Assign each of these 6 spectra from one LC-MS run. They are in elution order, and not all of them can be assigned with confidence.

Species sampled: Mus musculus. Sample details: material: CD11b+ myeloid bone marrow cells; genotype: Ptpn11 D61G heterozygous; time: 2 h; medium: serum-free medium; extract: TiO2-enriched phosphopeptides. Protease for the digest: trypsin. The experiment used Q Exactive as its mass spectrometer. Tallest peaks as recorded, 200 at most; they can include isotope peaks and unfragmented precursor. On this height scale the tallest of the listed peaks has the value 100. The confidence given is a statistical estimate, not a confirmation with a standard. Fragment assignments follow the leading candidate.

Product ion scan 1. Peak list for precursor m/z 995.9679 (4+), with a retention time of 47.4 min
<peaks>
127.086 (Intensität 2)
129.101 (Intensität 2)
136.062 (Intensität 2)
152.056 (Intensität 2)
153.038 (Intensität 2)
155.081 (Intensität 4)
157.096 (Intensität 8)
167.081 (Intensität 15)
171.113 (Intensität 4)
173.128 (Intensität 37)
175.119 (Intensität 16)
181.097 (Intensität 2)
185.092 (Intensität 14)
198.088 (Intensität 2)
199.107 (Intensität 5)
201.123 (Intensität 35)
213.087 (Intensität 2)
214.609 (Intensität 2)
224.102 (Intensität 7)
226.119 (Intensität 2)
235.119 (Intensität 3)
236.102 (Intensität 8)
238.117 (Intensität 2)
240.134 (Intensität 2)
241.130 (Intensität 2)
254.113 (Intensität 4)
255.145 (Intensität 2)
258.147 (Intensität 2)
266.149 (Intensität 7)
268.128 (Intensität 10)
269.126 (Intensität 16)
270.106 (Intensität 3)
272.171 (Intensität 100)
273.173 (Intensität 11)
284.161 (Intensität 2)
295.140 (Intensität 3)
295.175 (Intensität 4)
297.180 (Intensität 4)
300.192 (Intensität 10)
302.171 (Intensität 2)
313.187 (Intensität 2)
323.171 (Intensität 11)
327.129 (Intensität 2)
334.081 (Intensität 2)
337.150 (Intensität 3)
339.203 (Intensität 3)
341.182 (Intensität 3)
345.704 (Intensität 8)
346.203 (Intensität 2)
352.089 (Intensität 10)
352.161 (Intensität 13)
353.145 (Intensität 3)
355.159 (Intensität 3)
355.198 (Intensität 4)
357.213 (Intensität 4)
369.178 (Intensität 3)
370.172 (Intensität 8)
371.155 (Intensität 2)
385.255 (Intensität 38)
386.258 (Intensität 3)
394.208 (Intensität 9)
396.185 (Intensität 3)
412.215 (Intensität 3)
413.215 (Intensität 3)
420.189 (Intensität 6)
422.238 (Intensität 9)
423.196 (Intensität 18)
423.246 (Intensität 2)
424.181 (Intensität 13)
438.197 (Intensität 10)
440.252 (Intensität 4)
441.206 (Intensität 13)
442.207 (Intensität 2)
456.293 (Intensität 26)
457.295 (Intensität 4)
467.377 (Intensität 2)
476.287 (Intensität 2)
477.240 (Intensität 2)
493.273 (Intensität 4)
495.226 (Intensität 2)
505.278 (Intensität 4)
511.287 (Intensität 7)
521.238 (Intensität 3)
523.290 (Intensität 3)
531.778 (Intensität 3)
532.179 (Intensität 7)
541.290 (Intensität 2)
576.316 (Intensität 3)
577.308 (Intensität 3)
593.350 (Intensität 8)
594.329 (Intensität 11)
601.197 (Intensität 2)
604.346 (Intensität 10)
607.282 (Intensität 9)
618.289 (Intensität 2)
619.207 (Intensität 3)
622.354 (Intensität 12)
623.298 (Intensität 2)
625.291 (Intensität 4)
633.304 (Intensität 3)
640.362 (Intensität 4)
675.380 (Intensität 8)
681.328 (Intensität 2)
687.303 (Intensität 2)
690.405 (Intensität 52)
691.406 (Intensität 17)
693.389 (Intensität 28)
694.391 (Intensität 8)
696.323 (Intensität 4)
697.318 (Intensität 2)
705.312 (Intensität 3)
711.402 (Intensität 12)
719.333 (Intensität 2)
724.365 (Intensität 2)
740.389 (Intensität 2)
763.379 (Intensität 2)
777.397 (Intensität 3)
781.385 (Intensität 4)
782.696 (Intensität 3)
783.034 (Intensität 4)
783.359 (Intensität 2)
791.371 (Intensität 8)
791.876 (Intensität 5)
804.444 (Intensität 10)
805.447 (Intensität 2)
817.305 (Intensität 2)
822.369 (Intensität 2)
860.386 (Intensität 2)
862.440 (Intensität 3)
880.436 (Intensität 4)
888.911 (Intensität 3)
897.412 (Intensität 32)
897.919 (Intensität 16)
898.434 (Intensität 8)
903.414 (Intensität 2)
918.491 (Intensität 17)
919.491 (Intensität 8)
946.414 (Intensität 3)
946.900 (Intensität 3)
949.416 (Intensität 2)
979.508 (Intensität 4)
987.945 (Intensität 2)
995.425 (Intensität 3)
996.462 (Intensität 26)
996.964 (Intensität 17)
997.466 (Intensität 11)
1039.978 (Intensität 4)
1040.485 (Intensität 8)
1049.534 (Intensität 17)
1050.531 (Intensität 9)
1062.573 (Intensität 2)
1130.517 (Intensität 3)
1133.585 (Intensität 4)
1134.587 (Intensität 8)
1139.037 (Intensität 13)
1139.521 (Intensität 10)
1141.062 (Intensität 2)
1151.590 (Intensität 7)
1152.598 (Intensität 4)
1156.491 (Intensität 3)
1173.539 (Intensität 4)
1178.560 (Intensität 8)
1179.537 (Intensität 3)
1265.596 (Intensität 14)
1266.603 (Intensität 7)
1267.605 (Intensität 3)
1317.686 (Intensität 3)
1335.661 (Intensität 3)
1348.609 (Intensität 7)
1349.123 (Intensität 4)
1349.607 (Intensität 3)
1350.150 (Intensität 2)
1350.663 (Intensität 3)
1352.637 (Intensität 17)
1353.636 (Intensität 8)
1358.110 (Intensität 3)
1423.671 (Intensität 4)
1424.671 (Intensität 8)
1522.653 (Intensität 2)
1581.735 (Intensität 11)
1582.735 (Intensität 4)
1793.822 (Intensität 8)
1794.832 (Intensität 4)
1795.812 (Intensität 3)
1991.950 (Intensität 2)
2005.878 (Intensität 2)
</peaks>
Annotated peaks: GP-CO internal 127.086; VG-CO internal 129.101; GP internal 155.081; VG internal 157.096; PS-H2O internal 167.081; VA internal 171.113; a2 173.128; y1 175.119; PT-H2O internal 181.097; PS internal 185.092; PT internal 199.107; b2 201.123; PD internal 213.087; APG internal 226.119; PH internal 235.119; y2-NH3 255.145; PSV-H2O internal 266.149; PGN internal 269.126; PDG internal 270.106; y2 272.171; y2 iso1 273.173; PSV internal 284.161; y5++ 297.180; b3 300.192; b4-H2O 339.203; VGPS internal 341.182; y6++ 345.704; y6++ iso1 346.203; PSVA internal 355.198; b4 357.213; PGNT internal 370.172; TPDG internal 371.155; y3 385.255; y3 iso1 386.258; y7-NH3++ 394.208; PGNTA internal 441.206; PGNTA internal iso1 442.207; y4 456.293; y4 iso1 457.295; b6-H2O 523.290; b6 541.290; y5-NH3 576.316; y5 593.350; b7-H2O 622.354; y11++ 633.304; b7 640.362; y6 690.405; y6 iso1 691.406; b8-H2O 693.389; b8-H2O iso1 694.391; b8 711.402; y15++ 791.371; y15++ iso1 791.876; y7 804.444; y7 iso1 805.447; y17-NH3++ 888.911; y17++ 897.412; y17++ iso1 897.919; y8 918.491; y8 iso1 919.491; b11 979.508; y19-NH3++ 987.945; y20++ 1039.978; y20++ iso1 1040.485; y9 1049.534; y9 iso1 1050.531; y22-NH3++ 1130.517; b13-H2O 1133.585; b13-NH3 1134.587; y22++ 1139.037; b13 1151.590; b13 iso1 1152.598; y23-H2O++ 1173.539; y10 1178.560; y11 1265.596; y11 iso1 1266.603; y11 iso2 1267.605; b15-H3PO4 1317.686; y12 1352.637; y12 iso1 1353.636; y13 1423.671; y13 iso1 1424.671; y15 1581.735; y15 iso1 1582.735; y17 1793.822; y17 iso1 1794.832
Interpretation: TVVGPSVAPGNTAPS(ph)P(ox)SSPTSPTPDGTASSEMNNPHAIPR isolated at M+2
Chance of being right: 0.50
Competing matches: TVVGPSVAPGNTAP(ox)S(ph)PSSPTSPTPDGTASSEMNNPHAIPR isolated at M+2 - 0.30; TVVGPSVAPGNTAPS(ph)PSSP(ox)TSPTPDGTASSEMNNPHAIPR isolated at M+2 - 0.05; none of these - 0.15
The fragments leave the site open.

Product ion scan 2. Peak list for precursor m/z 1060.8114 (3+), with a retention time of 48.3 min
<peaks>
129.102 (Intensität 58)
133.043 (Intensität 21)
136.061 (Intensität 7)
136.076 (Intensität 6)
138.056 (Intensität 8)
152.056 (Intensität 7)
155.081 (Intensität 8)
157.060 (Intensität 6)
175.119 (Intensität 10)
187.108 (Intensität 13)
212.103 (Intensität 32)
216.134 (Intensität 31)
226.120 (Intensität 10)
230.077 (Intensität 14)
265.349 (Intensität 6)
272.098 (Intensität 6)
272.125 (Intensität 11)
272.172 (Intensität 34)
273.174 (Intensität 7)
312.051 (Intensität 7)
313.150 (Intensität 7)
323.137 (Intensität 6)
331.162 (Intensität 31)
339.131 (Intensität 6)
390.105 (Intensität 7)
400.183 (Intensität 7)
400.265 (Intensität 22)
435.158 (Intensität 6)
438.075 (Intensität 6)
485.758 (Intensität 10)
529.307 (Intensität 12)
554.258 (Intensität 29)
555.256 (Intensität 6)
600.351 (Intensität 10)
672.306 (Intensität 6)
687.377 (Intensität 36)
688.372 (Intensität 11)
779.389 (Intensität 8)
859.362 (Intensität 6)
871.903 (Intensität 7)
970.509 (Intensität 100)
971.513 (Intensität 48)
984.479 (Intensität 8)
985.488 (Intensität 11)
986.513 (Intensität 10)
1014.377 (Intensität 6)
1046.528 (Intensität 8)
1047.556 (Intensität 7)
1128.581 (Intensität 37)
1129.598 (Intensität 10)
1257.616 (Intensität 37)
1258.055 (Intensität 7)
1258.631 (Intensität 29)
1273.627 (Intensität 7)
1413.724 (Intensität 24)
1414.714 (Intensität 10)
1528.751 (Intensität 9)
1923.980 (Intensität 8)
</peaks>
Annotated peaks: PG internal 155.081; y1 175.119; b2 216.134; PQ internal 226.120; DGV internal 272.125; y2 272.172; y2 iso1 273.174; b3-H2O 313.150; b3 331.162; y3 400.265; y8++ 485.758; y4 529.307; b6-H3PO4 554.258; b6-H3PO4 iso1 555.256; y5 600.351; y6 687.377; y8 970.509; y8 iso1 971.513; y10 1128.581; y11 1257.616; y13 1413.724; y14 1528.751
Interpretation: SKDPGS(ph)PQLNQEAM(ox)ADGVEGTPWSAEKPR isolated at M+2
Chance of being right: 0.98
Competing matches: nothing close
Calculated monoisotopic mass: 3177.4074 Da; Bonds covered: 13 of 28; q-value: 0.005; Stretches of unproven order: S1-K2, P4-A15, G17-V18, G20-T21, P22-W23

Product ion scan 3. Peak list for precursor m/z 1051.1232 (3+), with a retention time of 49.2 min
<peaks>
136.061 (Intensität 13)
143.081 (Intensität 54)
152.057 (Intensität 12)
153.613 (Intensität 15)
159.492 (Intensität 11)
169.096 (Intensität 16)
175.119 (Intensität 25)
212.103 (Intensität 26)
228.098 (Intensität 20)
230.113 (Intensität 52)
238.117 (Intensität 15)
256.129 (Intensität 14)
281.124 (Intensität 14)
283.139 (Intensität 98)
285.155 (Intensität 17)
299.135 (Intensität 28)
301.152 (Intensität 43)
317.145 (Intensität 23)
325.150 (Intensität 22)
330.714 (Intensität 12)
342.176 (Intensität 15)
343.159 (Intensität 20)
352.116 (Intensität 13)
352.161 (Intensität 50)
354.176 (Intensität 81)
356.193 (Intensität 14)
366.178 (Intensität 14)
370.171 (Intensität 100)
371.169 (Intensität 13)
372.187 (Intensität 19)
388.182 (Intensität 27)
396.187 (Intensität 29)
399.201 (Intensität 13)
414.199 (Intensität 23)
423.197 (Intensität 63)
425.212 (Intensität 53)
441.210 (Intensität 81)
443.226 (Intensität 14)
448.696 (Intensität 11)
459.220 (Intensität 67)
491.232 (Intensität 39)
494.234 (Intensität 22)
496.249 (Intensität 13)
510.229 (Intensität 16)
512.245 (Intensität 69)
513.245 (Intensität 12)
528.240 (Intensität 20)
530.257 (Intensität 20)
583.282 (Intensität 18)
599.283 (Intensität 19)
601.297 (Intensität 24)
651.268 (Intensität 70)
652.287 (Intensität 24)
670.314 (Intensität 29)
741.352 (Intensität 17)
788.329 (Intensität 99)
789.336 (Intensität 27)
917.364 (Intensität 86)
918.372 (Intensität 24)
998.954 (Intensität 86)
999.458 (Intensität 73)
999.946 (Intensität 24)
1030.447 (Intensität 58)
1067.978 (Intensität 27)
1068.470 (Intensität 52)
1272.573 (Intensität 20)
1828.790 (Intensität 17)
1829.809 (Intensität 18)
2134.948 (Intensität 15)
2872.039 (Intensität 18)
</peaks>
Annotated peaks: b2 143.081; PA internal 169.096; y1 175.119; b3-H2O 212.103; b3 230.113; PAGG internal 283.139; AAAA internal 285.155; b4-H2O 299.135; SAAA internal 301.152; b4 317.145; b5-H2O 370.171; b5 388.182; b6-H2O 441.210; b6 459.220; y4 491.232; b7-H2O 512.245; b7-H2O iso1 513.245; b7 530.257; b8-H2O 583.282; b8 601.297; y5 651.268; b9-H2O 670.314; b10-H2O 741.352; y6 788.329; y6 iso1 789.336; y7 917.364; y7 iso1 918.372; y19++ 998.954; y19++ iso1 999.458; y8 1030.447; y10 1272.573; y17 1828.790; y17 iso1 1829.809
Interpretation: AASSAAAASAAASS(ph)PAGGGGEAQELLEHC(cam)GVC(cam)R
Chance of being right: 0.70
Competing matches: AASSAAAASAAAS(ph)SPAGGGGEAQELLEHC(cam)GVC(cam)R - 0.20; AASSAAAAS(ph)AAASSPAGGGGEAQELLEHC(cam)GVC(cam)R - 0.10
The fragments leave the site open.

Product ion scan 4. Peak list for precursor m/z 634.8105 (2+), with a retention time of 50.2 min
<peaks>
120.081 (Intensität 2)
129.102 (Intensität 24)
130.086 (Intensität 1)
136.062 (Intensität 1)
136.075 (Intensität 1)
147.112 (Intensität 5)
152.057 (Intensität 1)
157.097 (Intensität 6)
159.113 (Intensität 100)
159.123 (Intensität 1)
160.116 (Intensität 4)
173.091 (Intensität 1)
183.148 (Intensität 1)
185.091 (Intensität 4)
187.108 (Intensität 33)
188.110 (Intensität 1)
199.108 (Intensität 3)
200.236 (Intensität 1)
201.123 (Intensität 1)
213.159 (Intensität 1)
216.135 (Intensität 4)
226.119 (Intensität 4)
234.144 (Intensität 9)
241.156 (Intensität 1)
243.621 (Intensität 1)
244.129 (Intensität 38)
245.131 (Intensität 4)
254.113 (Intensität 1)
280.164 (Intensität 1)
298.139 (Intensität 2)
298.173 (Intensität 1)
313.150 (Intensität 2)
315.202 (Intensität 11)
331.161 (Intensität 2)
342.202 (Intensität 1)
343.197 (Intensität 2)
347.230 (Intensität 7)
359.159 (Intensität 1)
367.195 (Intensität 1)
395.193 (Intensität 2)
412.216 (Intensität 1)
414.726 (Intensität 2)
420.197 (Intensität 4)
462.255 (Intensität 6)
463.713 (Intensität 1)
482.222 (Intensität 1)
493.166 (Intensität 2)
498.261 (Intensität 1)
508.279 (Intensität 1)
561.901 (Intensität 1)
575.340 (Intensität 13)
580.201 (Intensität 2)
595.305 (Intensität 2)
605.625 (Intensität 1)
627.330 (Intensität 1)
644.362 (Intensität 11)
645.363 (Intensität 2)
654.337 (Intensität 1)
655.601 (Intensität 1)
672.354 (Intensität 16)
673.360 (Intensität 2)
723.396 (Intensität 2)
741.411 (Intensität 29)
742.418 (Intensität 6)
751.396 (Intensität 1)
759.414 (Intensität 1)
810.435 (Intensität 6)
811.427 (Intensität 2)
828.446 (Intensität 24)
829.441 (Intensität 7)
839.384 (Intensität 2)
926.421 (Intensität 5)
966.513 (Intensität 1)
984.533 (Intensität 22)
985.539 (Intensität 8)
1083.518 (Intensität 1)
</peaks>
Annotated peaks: y1-H2O 129.102; y1-NH3 130.086; y1 147.112; VG internal 157.097; a2 159.113; a2 iso1 160.116; SP internal 185.091; b2 187.108; b2 iso1 188.110; LS internal 201.123; a3 216.135; b3-H2O 226.119; y2 234.144; b3 244.129; b3 iso1 245.131; a4 315.202; LDL internal 342.202; b4 343.197; y3 347.230; b5-H2O 412.216; y8-H3PO4++ 414.726; y7++ 420.197; y4 462.255; y8++ 463.713; PS(ph)LD internal 493.166; y5 575.340; y6-H3PO4 644.362; y6-H3PO4 iso1 645.363; y7-H3PO4 741.411; y7-H3PO4 iso1 742.418; y8-H3PO4 828.446; y7 839.384; y8 926.421; y10-H3PO4 984.533; y10-H3PO4 iso1 985.539
Interpretation: SVGVSPS(ph)LDLSK
Chance of being right: 0.95
Competing matches: SVGVS(ph)PSLDLSK - 0.05
The fragments leave the site open.
Calculated monoisotopic mass: 1267.6061 Da; Precursor error: +0.3 ppm; Bonds covered: 9 of 11; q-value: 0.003; Stretches of unproven order: S1-V2, P6-S7

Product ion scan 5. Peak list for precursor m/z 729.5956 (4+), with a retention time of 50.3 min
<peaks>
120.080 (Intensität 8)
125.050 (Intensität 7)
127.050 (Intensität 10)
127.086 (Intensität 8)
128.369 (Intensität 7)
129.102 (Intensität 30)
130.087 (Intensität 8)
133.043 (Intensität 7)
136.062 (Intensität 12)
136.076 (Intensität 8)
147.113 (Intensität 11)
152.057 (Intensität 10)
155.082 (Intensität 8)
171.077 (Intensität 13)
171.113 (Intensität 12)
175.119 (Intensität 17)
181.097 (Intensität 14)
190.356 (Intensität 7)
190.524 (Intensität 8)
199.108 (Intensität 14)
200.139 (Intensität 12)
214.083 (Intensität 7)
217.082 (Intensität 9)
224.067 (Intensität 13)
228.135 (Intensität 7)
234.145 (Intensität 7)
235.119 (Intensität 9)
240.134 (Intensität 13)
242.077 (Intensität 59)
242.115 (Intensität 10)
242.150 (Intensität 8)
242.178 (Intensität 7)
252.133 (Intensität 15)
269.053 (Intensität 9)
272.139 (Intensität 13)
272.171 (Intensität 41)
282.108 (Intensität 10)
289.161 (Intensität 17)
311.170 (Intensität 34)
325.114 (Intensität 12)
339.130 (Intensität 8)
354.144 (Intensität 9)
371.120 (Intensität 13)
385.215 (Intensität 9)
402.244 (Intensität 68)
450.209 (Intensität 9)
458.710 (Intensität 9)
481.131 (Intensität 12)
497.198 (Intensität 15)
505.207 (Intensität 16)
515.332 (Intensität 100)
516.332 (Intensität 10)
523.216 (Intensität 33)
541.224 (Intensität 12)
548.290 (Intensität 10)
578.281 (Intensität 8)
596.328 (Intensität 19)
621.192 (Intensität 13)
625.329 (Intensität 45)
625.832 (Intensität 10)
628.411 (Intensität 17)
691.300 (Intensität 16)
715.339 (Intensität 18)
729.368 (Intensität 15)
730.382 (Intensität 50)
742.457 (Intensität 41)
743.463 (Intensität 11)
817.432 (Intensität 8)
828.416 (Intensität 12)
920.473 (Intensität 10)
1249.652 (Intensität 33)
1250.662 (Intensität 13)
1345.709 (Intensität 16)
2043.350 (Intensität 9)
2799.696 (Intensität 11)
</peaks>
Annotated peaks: b2-H3PO4 171.077; y1 175.119; APA internal 240.134; b2 269.053; y2-NH3 272.139; y2 289.161; y3-NH3 385.215; y3 402.244; PHGSA internal 450.209; b4 481.131; y4 515.332; y4 iso1 516.332; b6-H3PO4 541.224; b6-H2O 621.192; y5 628.411; y6 742.457; y6 iso1 743.463; y13 1345.709
Interpretation: TS(ph)PDSAPAPTAASTPHGSAESTANLLLNR isolated at M+1
Chance of being right: 0.80
Competing matches: T(ph)SPDSAPAPTAASTPHGSAESTANLLLNR isolated at M+1 - 0.05
The fragments leave the site open.

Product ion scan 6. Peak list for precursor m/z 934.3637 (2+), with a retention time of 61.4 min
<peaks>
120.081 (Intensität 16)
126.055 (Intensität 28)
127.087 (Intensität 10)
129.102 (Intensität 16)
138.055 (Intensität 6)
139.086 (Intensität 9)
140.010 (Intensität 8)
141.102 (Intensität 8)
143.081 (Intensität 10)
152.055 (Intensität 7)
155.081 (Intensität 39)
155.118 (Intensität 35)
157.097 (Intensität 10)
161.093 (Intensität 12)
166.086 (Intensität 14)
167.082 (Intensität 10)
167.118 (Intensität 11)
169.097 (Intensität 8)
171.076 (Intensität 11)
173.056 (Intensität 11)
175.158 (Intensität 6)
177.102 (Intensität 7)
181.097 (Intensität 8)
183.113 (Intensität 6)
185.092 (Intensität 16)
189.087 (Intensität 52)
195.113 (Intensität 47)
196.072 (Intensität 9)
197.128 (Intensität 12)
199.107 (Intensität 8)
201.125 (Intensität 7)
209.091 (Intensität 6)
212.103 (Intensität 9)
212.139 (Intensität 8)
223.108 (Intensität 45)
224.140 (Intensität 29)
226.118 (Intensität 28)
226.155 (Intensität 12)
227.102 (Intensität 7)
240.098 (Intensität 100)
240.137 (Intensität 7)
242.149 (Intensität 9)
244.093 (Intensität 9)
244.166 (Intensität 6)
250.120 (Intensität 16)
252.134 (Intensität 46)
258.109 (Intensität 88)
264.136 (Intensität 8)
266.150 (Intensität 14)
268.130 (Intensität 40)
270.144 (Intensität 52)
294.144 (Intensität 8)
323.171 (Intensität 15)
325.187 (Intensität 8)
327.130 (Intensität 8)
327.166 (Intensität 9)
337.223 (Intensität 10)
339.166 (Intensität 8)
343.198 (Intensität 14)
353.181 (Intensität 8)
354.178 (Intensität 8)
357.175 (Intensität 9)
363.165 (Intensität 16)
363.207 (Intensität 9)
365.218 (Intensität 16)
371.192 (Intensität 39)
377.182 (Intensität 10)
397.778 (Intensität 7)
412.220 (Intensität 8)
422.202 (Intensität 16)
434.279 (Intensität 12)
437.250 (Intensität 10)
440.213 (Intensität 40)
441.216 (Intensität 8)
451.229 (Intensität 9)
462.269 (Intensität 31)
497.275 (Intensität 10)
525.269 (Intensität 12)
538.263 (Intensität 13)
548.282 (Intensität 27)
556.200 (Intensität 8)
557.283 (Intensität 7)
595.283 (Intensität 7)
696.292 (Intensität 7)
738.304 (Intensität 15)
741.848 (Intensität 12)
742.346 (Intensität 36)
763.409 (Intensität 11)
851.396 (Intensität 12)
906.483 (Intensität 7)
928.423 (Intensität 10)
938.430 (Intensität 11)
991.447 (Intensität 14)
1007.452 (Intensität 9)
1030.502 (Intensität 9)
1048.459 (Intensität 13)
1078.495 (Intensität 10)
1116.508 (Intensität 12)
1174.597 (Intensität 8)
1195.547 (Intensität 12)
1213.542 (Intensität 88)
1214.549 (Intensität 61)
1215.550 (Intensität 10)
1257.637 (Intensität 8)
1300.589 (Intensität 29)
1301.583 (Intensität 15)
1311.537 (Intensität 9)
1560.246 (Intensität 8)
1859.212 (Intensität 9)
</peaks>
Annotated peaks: immonium F 120.081; a2 161.093; y1 166.086; b2-H2O 171.076; b2 189.087; y2 223.108; b3-H3PO4 258.109; y3 294.144; y4-H3PO4 363.165; b4-H3PO4 371.192; b5 556.200; b14-H3PO4++ 738.304; y7-H3PO4 742.346; y9-H3PO4 928.423; y11-H3PO4 1116.508; y12-H3PO4 1213.542; y12-H3PO4 iso1 1214.549; y12-H3PO4 iso2 1215.550; y13-H3PO4 1300.589; y13-H3PO4 iso1 1301.583; y12 1311.537
Interpretation: TSS(ph)ISPSTGEHELS(ph)AGF isolated at M+1
Chance of being right: 0.55
Competing matches: TSSIS(ph)PSTGEHELS(ph)AGF isolated at M+1 - 0.25; TSS(ph)ISPS(ph)TGEHELSAGF isolated at M+1 - 0.05; TS(ph)SISPSTGEHELS(ph)AGF isolated at M+1 - 0.05
The fragments leave the site open.